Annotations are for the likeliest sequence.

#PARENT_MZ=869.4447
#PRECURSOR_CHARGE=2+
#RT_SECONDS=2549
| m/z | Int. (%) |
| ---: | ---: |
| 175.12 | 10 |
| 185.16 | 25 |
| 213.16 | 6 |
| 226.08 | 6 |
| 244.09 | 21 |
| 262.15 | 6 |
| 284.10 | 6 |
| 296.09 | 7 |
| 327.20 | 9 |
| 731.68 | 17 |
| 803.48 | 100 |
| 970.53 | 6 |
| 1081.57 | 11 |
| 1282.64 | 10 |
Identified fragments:
mz,ion
175.12,y1 +R
262.15,y2 +S
803.48,y7
1081.57,y9 +YD
1282.64,y11 +SN
213.16,b2 +LV
327.20,b3 +N
185.16,a2
226.08,int NE-H2O
244.09,int NE
Interpretation: LVNESNYDPAFLLSR
Certainty: 99%
Competing matches: none found
Monoisotopic mass: 1736.8733 Da
Precursor error: +0.9 ppm
Matched intensity: 85%
Protein: SAP domain-containing protein (PFDSM3638_07440, A0A5C0XQW6)
Protein positions: 40-54
Species: Pyrococcus furiosus
Neutral mass: 1736.875 Da

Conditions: Source species: Pyrococcus furiosus. The proteins underwent trypsin digestion. Mass spectrometer: Q Exactive HF.